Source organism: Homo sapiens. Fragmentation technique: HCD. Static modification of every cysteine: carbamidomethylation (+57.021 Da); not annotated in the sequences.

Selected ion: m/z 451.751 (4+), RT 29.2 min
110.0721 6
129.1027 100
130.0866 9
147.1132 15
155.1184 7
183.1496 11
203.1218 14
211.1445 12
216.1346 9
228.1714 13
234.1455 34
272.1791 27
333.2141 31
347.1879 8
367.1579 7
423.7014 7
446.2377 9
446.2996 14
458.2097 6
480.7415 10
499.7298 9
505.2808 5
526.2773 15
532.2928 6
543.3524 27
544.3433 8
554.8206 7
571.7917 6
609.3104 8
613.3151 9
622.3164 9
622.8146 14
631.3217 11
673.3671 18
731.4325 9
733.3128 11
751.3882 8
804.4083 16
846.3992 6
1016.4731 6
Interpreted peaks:
  147.11 y1
  234.15 y2
  333.21 y3
  446.30 y4
  543.35 y5
  272.18 y5++
  731.43 y7
  526.28 y14+++
  228.17 b2
  480.74 b8++
  631.32 b11++
  129.10 y1-H2O
  130.09 y1-NH3
  216.13 y2-H2O
  211.14 b2-NH3
  571.79 b10-H2O++
  622.32 b11-H2O++
  622.81 b11-NH3++
  733.31 PDVM(+15.99)HH internal
  110.07 imm. H
Proposed sequence: VKPDVM(+15.99)HHISTPLVSK [0.99]
Modifications: oxidation on M6; Calculated monoisotopic mass: 1802.9713 Da; Explained intensity: 68%; Protein: E3 ubiquitin-protein ligase pellino homolog 3 (PELI3, Q8N2H9); Observed mass: 1802.975 Da; Residues whose order the peaks leave open: V1-K2, P3-H8, S10-T11